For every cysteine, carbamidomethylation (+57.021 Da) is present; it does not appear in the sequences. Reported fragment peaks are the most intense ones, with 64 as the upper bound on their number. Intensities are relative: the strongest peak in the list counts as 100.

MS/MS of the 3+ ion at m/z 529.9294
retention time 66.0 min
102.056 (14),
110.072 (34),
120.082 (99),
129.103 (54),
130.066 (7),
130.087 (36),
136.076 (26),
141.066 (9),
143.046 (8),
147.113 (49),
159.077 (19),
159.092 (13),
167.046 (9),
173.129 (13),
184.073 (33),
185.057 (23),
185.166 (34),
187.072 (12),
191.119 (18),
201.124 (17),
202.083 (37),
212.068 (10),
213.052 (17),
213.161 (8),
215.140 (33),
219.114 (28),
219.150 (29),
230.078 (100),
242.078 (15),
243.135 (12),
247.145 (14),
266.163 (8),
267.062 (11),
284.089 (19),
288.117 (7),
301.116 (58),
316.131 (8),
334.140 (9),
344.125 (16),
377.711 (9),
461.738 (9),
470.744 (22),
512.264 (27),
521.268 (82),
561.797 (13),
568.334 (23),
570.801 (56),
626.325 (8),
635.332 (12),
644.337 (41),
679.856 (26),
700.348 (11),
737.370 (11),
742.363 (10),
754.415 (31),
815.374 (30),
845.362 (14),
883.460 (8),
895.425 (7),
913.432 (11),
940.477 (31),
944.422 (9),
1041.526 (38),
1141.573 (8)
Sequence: NDAFVTGEWGRAHK
Assignment confidence: 99%
Formula: C70H102N22O21; Calculated monoisotopic mass: 1586.7590 Da; Share of listed intensity explained: 77%; Cleavages seen: 10 of 13; Protein match: Peroxiredoxin-5, mitochondrial (PRDX5, P30044); Neutral mass: 1586.766 Da; Order not shown by the fragments: G10-H13
Fragment matches: 147.113 -> y1+, 568.334 -> y5+, 754.415 -> y6+, 377.711 -> y6++, 883.460 -> y7+, 940.477 -> y8+, 470.744 -> y8++, 1041.526 -> y9+, 521.268 -> y9++, 570.801 -> y10++, 644.337 -> y11++, 679.856 -> y12++, 737.370 -> y13++, 230.078 -> b2+, 301.116 -> b3+, 129.103 -> y1-H2O+, 130.087 -> y1-NH3+, 266.163 -> y2-H2O+, 461.738 -> y8-H2O++, 512.264 -> y9-H2O++, 561.797 -> y10-H2O++, 635.332 -> y11-H2O++, 212.068 -> b2-H2O+, 213.052 -> b2-NH3+, 284.089 -> b3-NH3+, 202.083 -> a2+, 141.066 -> int. TG-H2O, 159.077 -> int. TG, 173.129 -> int. VT-CO, 187.072 -> int. DA, 191.119 -> int. AF-CO, 201.124 -> int. VT, 219.114 -> int. AF, 219.150 -> int. FV-CO, 247.145 -> int. FV, 316.131 -> int. EW, 334.140 -> int. DAF, 102.056 -> E immonium, 110.072 -> H immonium, 120.082 -> F immonium, 159.092 -> W immonium

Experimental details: The biological source of the sample is Homo sapiens. Recorded for this sample: method: Q Exactive, LC-MS/MS. Fragmented using HCD.